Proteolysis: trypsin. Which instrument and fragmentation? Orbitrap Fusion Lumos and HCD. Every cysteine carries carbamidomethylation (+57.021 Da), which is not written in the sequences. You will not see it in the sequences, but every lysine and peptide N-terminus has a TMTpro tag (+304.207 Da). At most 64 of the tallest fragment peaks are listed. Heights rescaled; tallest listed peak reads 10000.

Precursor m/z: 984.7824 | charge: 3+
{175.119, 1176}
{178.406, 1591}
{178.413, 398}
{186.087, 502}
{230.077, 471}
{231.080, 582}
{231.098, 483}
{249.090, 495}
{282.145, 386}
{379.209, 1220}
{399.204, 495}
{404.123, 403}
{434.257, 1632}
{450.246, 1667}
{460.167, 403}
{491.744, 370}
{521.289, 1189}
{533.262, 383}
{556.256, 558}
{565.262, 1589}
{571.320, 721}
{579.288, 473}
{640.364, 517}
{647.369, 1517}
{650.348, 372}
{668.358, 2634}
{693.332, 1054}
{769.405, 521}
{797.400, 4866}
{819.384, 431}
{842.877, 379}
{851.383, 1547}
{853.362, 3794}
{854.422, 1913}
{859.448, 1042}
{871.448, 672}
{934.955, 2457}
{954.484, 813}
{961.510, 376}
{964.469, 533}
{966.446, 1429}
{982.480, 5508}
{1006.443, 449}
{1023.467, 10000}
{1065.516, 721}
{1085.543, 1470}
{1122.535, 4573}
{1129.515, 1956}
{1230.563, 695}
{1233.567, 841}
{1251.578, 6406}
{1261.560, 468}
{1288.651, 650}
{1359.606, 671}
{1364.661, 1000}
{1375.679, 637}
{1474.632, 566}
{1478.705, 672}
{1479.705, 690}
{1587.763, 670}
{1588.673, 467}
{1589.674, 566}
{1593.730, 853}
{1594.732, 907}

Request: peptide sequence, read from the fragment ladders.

Converting the precursor at m/z 984.7824 (3+) to neutral mass gives 2951.325 Da.

y ladder as read from the C-terminus, with water plus a proton (19.018) as the base:
y1 175.119: +156.101 = R
y3 379.209: +204.090 = tentatively F + G, order unknown
y4 450.246: +71.037 = A
y5 579.288: +129.042 = E
y6 693.332: +114.044 = N
y7 853.362: +160.030 = C(+57.02)
y8 966.446: +113.084 = L/I
y9 1023.467: +57.021 = G
y10 1122.535: +99.068 = V
y11 1251.578: +129.043 = E
y12 1364.661: +113.083 = L/I
y13 1478.705: +114.044 = N
y14 1593.730: +115.025 = D
Going from the last y ion to the whole peptide (MH+): 1358.60 = residues left unassigned

b series read N-terminus first; origin at a proton (1.007):
b1 434.257: +433.250 = E with the terminal +304.21
b2 521.289: +87.032 = S
b3 668.358: +147.069 = F
b4 797.400: +129.042 = E
b5 854.422: +57.022 = G
b6 982.480: +128.058 = Q
b7 1129.515: +147.035 = M(+15.99)
b8 1230.563: +101.048 = T
b9 1359.606: +129.043 = E
b10 1474.632: +115.026 = D
b11 1588.673: +114.041 = N

What the steps support is ESFEGQM[+15.9949]TEDNLEVGLCNEA(204.090 Da)R; they leave the rest open. Any L could be I.

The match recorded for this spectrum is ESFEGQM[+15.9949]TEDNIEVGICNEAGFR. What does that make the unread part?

Gap 204.090 -> GF (204.090)
Peptide mass: 2951.324 Da (calculated).

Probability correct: 0.99
Annotated peaks:
ion	m/z
y9	1023.467
y11	1251.578
b6	982.480
b4	797.400
y10	1122.535
y7	853.362
b3	668.358
b7	1129.515
b5	854.422
y4	450.246
b1	434.257
y8	966.446
y3	379.209
b2	521.289
y1	175.119
y6	693.332
y12	1364.661
y14 M+1	1594.732
y14	1593.730
y11-H2O	1233.567
a6	954.484
b7-CH4SO	1065.516
b8	1230.563
y13 M+1	1479.705
y13	1478.705
b9	1359.606
internal M[+15.9949]T-H2O	231.080
b10	1474.632
b11 M+1	1589.674
b6-H2O	964.469
a4	769.405
a3	640.364
internal GQ	186.087
internal M[+15.9949]T	249.090
internal TE	231.098
y5	579.288
internal DN	230.077
b11	1588.673
y9-NH3	1006.443
internal TEDN	460.167
internal CNE	404.123
b3-H2O	650.348